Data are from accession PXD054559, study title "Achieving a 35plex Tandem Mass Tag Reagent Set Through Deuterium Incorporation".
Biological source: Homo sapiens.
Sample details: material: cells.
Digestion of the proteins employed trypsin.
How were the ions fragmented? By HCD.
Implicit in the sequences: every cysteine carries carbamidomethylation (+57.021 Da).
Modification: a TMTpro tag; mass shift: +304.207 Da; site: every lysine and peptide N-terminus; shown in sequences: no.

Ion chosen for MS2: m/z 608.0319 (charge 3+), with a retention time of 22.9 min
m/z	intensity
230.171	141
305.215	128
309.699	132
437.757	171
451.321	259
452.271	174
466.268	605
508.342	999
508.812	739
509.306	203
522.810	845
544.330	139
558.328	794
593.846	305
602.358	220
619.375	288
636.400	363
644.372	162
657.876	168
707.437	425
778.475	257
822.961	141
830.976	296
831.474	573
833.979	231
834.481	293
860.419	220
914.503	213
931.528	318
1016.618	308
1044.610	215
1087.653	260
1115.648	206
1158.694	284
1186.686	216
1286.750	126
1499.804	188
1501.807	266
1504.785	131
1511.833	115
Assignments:
- 305.215: tag ion
- 437.757: b5(2+)
- 451.321: y1
- 466.268: b6(2+)
- 508.342: y2
- 522.810: b7(2+)
- 558.328: b8(2+)
- 593.846: b9(2+)
- 602.358: precursor-NH3(3+)
- 619.375: y3-NH3
- 636.400: y3
- 644.372: b3-NH3
- 657.876: b10(2+)
- 707.437: y4
- 778.475: y5
- 914.503: b6-NH3
- 931.528: b6
- 1016.618: a7
- 1044.610: b7
- 1087.653: a8
- 1115.648: b8
- 1158.694: a9
- 1186.686: b9
Best match: RAEVNGLAAQGK
Match probability: 99%
Modifications: only the fixed ones
Molecular formula: C66[13C]14H138N20[15N]4O23
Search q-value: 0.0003
Protein's organism: Homo sapiens
Neutral mass: 1821.074 Da
Order not fixed by the main ion series: R1-N5